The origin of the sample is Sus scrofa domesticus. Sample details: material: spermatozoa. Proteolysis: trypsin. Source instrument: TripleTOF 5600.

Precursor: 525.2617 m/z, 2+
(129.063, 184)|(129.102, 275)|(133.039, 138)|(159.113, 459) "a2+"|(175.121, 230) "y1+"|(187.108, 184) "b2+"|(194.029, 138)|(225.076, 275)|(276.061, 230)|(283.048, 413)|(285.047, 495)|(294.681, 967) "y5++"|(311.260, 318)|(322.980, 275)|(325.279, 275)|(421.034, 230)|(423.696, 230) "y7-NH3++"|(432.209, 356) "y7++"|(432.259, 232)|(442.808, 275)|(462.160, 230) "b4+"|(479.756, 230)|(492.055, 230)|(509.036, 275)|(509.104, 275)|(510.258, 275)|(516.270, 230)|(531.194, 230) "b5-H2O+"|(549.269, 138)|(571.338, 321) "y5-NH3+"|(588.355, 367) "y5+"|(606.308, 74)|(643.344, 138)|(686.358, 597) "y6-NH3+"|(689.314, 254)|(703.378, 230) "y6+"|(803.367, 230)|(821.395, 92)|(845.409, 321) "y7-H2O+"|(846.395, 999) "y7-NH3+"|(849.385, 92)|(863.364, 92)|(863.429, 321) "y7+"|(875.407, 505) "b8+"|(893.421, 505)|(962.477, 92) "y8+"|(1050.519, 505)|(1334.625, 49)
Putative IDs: {"SVC(cam)DSLGRR": 0.98}
Mods: carbamidomethylation on C3; Molecular formula: C40H72N16O15S; Calculated mass: 1048.5084 Da; Error: +0.4 ppm; Matched intensity: 47%; Bond coverage: 5 of 8; Observed mass: 1048.509 Da